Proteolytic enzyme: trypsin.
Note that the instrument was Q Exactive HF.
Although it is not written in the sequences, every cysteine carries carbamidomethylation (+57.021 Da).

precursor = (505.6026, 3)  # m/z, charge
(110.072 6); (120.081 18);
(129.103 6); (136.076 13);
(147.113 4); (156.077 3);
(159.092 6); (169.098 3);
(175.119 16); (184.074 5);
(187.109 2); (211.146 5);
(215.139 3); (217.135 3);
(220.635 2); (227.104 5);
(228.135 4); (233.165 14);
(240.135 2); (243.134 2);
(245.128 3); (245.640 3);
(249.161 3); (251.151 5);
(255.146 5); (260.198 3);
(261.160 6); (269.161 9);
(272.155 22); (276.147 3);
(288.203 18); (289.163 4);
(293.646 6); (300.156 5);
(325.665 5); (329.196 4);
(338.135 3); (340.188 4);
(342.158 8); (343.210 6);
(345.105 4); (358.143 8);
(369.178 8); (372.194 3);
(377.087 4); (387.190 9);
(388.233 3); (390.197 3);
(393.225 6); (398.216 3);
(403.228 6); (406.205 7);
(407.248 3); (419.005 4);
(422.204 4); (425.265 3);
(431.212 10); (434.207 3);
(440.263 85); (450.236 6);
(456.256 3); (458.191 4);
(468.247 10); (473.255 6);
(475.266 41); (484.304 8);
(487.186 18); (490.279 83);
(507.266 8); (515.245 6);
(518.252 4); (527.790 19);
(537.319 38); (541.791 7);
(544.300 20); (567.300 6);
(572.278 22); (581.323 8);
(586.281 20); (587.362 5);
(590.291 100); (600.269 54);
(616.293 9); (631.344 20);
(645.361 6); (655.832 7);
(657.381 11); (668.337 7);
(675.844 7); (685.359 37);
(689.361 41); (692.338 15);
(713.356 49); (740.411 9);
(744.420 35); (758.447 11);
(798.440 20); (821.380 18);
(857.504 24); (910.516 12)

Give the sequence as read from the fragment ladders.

The precursor, m/z 505.6026 with charge state 3+, has neutral mass 1513.786 Da.

The y ions, taken from the C-terminus, build up from water plus a proton (19.018):
y1 175.119: +156.101 = R
y2 289.163: +114.044 = N
y3 388.233: +99.070 = V
y4 475.266: +87.033 = S
y5 590.291: +115.025 = D
y6 689.361: +99.070 = V
Interval from the last y ion to the full peptide (MH+): 825.43 = a gap (residues unknown)

b ions in order from the N-terminus, measured from a proton (1.007):
b2 211.146: +210.139 = a gap (could be L/I + P, in either order)
b3 340.188: +129.042 = E
b5 600.269: +260.081 = a gap (could be E + M, in either order)
b6 713.356: +113.087 = L/I

The complement of y 689.361 lies 113.08 from b 713.356: L/I

Putting the steps together: <210.139>E<260.081>LLVDSVNR. This is not a full sequence. Each L may be isoleucine.

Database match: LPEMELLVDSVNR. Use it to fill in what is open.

LP weighs 210.137, for the gap of 210.139.
ME weighs 260.083, for the gap of 260.081.
Whole peptide: calculated 1513.781 Da, measured 1513.786.

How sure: secure, 99%
Assigned peaks:
mz,ion
175.119,y1
211.146,b2
289.163,y2
340.188,b3
358.143,internal PEM
388.233,y3
475.266,y4
487.186,internal PEME
572.278,y5-H2O
590.291,y5
600.269,b5
685.359,a6
689.361,y6
713.356,b6